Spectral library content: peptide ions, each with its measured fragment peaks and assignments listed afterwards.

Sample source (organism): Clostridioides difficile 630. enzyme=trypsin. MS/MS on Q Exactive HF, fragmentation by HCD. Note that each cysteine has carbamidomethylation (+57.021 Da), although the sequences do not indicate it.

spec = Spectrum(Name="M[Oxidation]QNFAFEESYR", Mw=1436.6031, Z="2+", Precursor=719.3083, data=[
    (1301.544,24),
    (1300.551,9),
    (1291.590,3),
    (1290.570,6,"y10"),
    (1274.542,7),
    (1273.556,14,"y10-NH3"),
    (1162.517,81,"y9"),
    (1145.482,12,"y9-NH3"),
    (1127.654,3),
    (1058.468,2),
    (1048.474,80,"y8"),
    (1030.453,2,"y8-H2O"),
    (1014.578,2),
    (911.373,3),
    (901.404,100,"y7"),
    (830.367,93,"y6"),
    (683.301,43,"y5"),
    (670.281,3),
    (665.292,6,"y5-H2O"),
    (554.346,3),
    (554.257,38,"y4"),
    (537.218,17,"b4"),
    (509.218,6,"a4"),
    (502.175,6),
    (499.196,6),
    (454.252,3),
    (444.190,3),
    (428.159,9),
    (425.215,27,"y3"),
    (418.171,3),
    (400.162,7),
    (390.142,31,"b3"),
    (373.161,3),
    (373.113,4,"b3-NH3"),
    (372.135,4,"b3-H2O"),
    (355.107,7),
    (338.183,6,"y2"),
    (326.144,12,"b3-CH4SO"),
    (310.176,3),
    (309.120,9),
    (305.998,3),
    (291.110,3),
    (281.089,8),
    (276.102,43,"b2"),
    (262.121,3,"int. NF"),
    (259.074,22,"b2-NH3"),
    (258.092,9,"b2-H2O"),
    (253.092,3),
    (234.123,4,"int. NF-CO"),
    (215.139,3),
    (212.103,18,"b2-CH4SO"),
    (195.077,11),
    (184.071,3),
    (175.119,18,"y1"),
    (165.069,65),
    (156.077,3),
    (147.113,6),
    (136.076,14,"Imm-Y"),
    (130.087,3),
    (129.165,3),
    (129.102,15),
    (120.081,19,"Imm-F"),
    (101.071,14,"Imm-Q"),
    (100.154,2)
])
Match confidence: 0.99

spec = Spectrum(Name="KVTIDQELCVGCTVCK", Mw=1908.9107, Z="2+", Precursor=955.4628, data=[
    (1781.769,4),
    (1682.741,24,"y14"),
    (1603.753,5),
    (1581.703,17,"y13"),
    (1468.623,35,"y12"),
    (1433.566,5),
    (1430.554,7),
    (1429.567,6),
    (1354.603,6),
    (1353.620,21),
    (1336.565,19,"y11-NH3"),
    (1243.629,4,"b11"),
    (1225.545,18,"y10"),
    (1186.610,20,"b10"),
    (1097.486,7),
    (1096.499,40,"y9"),
    (1088.552,5),
    (1087.534,16,"b9"),
    (983.411,49,"y8"),
    (946.941,4,"parent-NH3^2"),
    (946.464,6,"parent-H2O^2"),
    (927.512,15,"b8"),
    (823.379,29,"y7"),
    (814.426,12,"b7"),
    (724.313,65,"y6"),
    (700.346,4),
    (667.284,10,"y5"),
    (587.262,6),
    (569.250,4),
    (557.327,23,"b5"),
    (507.260,17,"y4"),
    (486.222,5,"int. IDQE"),
    (442.303,14,"b4"),
    (414.308,13,"a4"),
    (406.212,18,"y3"),
    (359.203,4),
    (357.180,4,"int. IDQ"),
    (329.218,5,"b3"),
    (307.144,88,"y2"),
    (306.000,4),
    (301.096,4),
    (290.115,4,"y2-NH3"),
    (289.134,7,"y2-H2O"),
    (272.172,5),
    (272.105,5),
    (267.180,4),
    (244.093,6,"int. DQ"),
    (228.171,16,"b2"),
    (215.139,5,"int. TI"),
    (211.742,11),
    (210.161,5,"b2-H2O"),
    (201.125,4,"int. VT"),
    (200.175,5,"a2"),
    (187.144,16,"int. TI-CO"),
    (185.128,6),
    (183.150,12),
    (173.129,3,"int. VT-CO"),
    (167.118,4),
    (147.113,18,"y1"),
    (136.076,14),
    (133.043,7,"Imm-C(cam)"),
    (130.086,12,"y1-NH3"),
    (129.103,100,"y1-H2O"),
    (101.108,5,"a1")
])
Match confidence: 0.99

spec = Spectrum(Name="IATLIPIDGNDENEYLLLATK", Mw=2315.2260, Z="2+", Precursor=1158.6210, data=[
    (1806.878,9),
    (1805.899,47,"y16+i"),
    (1804.906,31,"y16"),
    (1788.866,3),
    (1787.884,4,"y16-NH3"),
    (1595.776,13,"y14+i"),
    (1594.766,9,"y14"),
    (1487.719,5),
    (1486.700,4),
    (1480.737,9),
    (1479.753,10,"y13"),
    (1373.623,8),
    (1260.520,9),
    (1243.520,4),
    (1193.631,8,"y10"),
    (1147.460,7),
    (1087.592,5),
    (1064.600,5,"y9"),
    (984.389,9),
    (903.453,24,"y16^2+i"),
    (902.955,15,"y16^2"),
    (821.512,6,"y7"),
    (658.447,8,"y6"),
    (612.267,6,"int. PIDGND"),
    (545.367,9,"y5"),
    (512.344,11,"b5"),
    (497.235,4,"int. PIDGN"),
    (494.335,13,"b5-H2O"),
    (484.349,13,"a5"),
    (467.324,9),
    (466.340,8),
    (449.313,3),
    (441.309,5),
    (432.283,13,"y4"),
    (411.296,5,"int. LLLA"),
    (399.260,77,"b4"),
    (381.250,82,"b4-H2O"),
    (371.265,40,"a4"),
    (354.236,11),
    (353.254,24),
    (336.229,6),
    (328.223,16,"int. TLI"),
    (327.240,5),
    (326.173,9,"int. PID"),
    (319.198,19,"y3"),
    (310.213,5,"int. TLI-H2O"),
    (305.986,6),
    (286.176,88,"b3"),
    (268.165,100,"b3-H2O"),
    (253.191,8),
    (248.160,10,"y2"),
    (242.150,5),
    (241.155,5),
    (227.175,17,"int. LI"),
    (215.139,19,"int. TL"),
    (211.144,8,"int. IP"),
    (199.181,12,"int. LI-CO"),
    (187.144,11,"int. TL-CO"),
    (185.129,17,"b2"),
    (183.150,19,"int. IP-CO"),
    (173.092,5,"int. AT"),
    (157.134,5,"a2"),
    (147.113,5,"y1"),
    (129.102,4,"y1-H2O")
])
Match confidence: 0.99

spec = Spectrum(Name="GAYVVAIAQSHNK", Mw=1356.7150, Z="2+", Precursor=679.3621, data=[
    (1144.594,12),
    (1110.534,2),
    (1066.604,11,"y10"),
    (1016.500,35),
    (1015.515,2),
    (967.739,2),
    (967.534,52,"y9"),
    (959.488,6),
    (950.516,5,"y9-NH3"),
    (947.473,5),
    (868.463,62,"y8"),
    (851.447,5,"y8-NH3"),
    (844.456,11),
    (832.442,3),
    (797.429,29,"y7"),
    (745.381,13),
    (722.361,2),
    (684.342,34,"y6"),
    (667.321,3,"y6-NH3"),
    (662.370,11),
    (661.383,2),
    (646.316,10),
    (622.337,3),
    (613.303,8,"y5"),
    (608.313,3),
    (596.285,5,"y5-NH3"),
    (572.802,25),
    (561.308,6,"b6"),
    (538.237,2),
    (533.237,5),
    (490.267,5,"b5"),
    (485.249,15,"y4"),
    (462.237,7),
    (434.739,2,"y8^2"),
    (418.205,22),
    (417.212,2),
    (398.212,12,"y3"),
    (394.126,2),
    (391.198,28,"b4"),
    (363.205,20,"a4"),
    (346.178,6),
    (305.978,2),
    (301.152,2),
    (299.173,2),
    (292.129,62,"b3"),
    (263.140,8,"int. YV"),
    (261.156,10,"y2"),
    (251.104,2),
    (247.109,9),
    (247.076,5),
    (235.144,12,"int. YV-CO"),
    (230.077,2),
    (223.109,3),
    (201.070,2),
    (185.165,14),
    (175.120,13),
    (171.150,3),
    (147.114,5,"y1"),
    (136.076,100,"Imm-Y"),
    (136.064,2),
    (130.087,2,"y1-NH3"),
    (129.102,51,"y1-H2O"),
    (110.072,2,"Imm-H"),
    (104.054,7)
])
Match confidence: 0.99